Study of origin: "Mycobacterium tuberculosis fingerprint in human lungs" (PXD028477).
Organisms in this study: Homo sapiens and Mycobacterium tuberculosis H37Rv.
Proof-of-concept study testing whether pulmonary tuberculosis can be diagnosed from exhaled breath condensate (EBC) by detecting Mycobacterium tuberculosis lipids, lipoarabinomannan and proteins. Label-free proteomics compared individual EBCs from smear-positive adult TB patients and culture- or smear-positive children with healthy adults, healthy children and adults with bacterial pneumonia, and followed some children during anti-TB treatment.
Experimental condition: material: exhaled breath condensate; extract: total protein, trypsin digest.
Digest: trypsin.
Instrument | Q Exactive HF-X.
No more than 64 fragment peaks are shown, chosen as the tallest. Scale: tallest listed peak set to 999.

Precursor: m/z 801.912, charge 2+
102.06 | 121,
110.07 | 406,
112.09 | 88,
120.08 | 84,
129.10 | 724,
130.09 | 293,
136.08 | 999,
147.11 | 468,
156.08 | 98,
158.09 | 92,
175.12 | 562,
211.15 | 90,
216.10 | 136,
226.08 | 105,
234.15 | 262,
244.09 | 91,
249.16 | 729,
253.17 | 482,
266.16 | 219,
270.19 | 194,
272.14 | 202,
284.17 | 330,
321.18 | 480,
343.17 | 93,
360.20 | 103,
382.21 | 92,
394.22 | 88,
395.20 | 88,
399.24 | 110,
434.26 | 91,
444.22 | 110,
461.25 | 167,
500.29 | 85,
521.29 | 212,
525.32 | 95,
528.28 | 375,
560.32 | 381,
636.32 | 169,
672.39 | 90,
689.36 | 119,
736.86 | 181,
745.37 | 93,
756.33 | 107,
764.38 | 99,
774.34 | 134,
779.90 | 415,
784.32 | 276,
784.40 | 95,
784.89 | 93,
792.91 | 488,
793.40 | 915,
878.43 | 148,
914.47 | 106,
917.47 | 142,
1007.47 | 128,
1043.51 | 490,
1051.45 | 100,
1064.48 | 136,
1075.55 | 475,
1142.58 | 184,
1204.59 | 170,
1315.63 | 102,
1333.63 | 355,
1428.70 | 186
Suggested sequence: IREEGTDLEVTANR (confidence 0.99)
Mods: none
Chemical formula: C65H111N21O26
Theoretical neutral mass: 1601.8009 Da
Bonds covered: 10 of 13
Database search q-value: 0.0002
Measured neutral mass: 1601.809 Da
Matched peaks: 793.40 = precursor-NH3^2 | 175.12 = y1 | 1043.51 = b9 | 792.91 = precursor-H2O^2 | 253.17 = b2-NH3 | 1075.55 = y10 | 560.32 = y5 | 528.28 = b4 | 1333.63 = y12 | 272.14 = y2-NH3 | 270.19 = b2 | 1428.70 = b13 | 1142.58 = b10 | 736.86 = y13-NH3^2 | 1204.59 = y11 | 461.25 = y4 | 917.47 = y8 | 102.06 = immonium E | 689.36 = y6 | 444.22 = y4-NH3 | 399.24 = b3 | 914.47 = b8 | 360.20 = y3 | 745.37 = y13^2 | 343.17 = y3-NH3 | 158.09 = y1-NH3 | 382.21 = b3-NH3 | 112.09 = immonium R-NH3 | 500.29 = a4